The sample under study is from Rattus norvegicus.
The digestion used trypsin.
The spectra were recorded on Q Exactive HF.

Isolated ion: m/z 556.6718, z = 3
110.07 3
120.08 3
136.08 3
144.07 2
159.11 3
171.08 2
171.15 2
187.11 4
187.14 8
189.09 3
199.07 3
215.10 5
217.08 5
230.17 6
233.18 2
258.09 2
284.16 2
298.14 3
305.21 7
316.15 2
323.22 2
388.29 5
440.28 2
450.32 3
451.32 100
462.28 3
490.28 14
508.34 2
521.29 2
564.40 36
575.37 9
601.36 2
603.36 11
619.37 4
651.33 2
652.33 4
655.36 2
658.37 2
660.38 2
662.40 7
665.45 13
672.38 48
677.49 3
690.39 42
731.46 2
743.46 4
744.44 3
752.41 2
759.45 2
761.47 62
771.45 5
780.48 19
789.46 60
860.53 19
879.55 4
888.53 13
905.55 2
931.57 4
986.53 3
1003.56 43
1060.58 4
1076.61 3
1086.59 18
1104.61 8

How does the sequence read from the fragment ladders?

The uncharged mass of the precursor at m/z 556.6718 (3+) is 1666.994 Da.

Here is the y series, read from the C-terminus and starting from water plus a proton (19.018):
y1 451.32: +432.30 = K(+304.21)
y2 564.40: +113.08 = L/I
y3 665.45: +101.05 = T
y4 780.48: +115.03 = D
y5 879.55: +99.07 = V
Between the last y ion and the whole peptide (MH+): 788.45 = an unresolved gap

Start at 1.007 (a proton) and follow the b series from the N-terminus:
b(n) 490.28: +489.27 = an unresolved gap
b(n) 603.36: +113.08 = L/I
b(n) 690.39: +87.03 = S
b(n) 789.46: +99.07 = V
b(n) 888.53: +99.07 = V
b(n) 1003.56: +115.03 = D
b(n) 1104.61: +101.05 = T
From the end of the b ladder to the whole peptide (MH+, less water): 545.38 = tentatively K(+304.21) + L/I, order unknown

Together the steps give [489.27 Da]LSVVDTLK[TMTpro], with each open stretch written as its mass. Each L may be isoleucine.

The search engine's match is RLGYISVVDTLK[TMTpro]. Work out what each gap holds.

RLGY weighs 489.270, for the gap of 489.27.
Whole peptide: calculated 1666.994 Da, measured 1666.994.

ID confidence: 0.99
Ions assigned: 136.08 imm Y, 159.11 int SV-CO, 187.11 int SV, 189.09 int DT-CO, 199.07 int DT-H2O, 215.10 int VD, 217.08 int DT, 298.14 int VDT-H2O, 305.21 intact tag, 316.15 int VDT, 451.32 y1, 462.28 a4, 490.28 b4, 564.40 y2, 575.37 a5, 603.36 b5, 662.40 y9-H2O^2, 665.45 y3, 672.38 b6-H2O, 690.39 b6, 761.47 a7, 771.45 b7-H2O, 780.48 y4, 789.46 b7, 860.53 a8, 879.55 y5, 888.53 b8, 986.53 b9-NH3, 1003.56 b9, 1076.61 a10, 1086.59 b10-H2O, 1104.61 b10